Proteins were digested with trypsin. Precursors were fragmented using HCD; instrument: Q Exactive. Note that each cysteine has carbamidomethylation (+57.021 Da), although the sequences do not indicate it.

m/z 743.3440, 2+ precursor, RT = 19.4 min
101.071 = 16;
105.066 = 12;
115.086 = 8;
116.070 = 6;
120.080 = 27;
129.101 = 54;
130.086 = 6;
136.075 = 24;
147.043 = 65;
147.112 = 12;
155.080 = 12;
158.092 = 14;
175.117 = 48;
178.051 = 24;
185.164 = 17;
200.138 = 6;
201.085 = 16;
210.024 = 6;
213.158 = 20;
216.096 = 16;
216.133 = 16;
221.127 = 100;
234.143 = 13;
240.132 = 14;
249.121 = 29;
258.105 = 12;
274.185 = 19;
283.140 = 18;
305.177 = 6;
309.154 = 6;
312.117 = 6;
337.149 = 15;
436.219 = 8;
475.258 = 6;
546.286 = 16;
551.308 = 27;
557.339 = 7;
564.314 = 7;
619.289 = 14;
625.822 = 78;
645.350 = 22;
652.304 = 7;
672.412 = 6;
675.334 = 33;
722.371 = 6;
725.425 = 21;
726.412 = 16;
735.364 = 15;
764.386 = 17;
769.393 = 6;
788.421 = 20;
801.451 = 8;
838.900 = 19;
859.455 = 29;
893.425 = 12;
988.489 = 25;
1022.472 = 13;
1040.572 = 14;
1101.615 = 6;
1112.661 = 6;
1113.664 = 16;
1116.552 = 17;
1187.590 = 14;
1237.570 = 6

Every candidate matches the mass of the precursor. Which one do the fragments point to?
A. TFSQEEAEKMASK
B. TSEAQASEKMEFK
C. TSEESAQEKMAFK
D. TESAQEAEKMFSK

Final answer: A, TFSQEEAEKMASK.

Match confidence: firm, 99%
Peak annotations: imm. Q 101.071, imm. F 120.080, y1-H2O 129.101, y1-NH3 130.086, y1 147.112, y2-H2O 216.133, a2 221.127, y2 234.143, b2 249.121, y3 305.177, y4 436.219, y5 564.314, y11^2+ 619.289, y6-H2O 675.334, y7 764.386, y8 893.425, y9 1022.472, y11 1237.570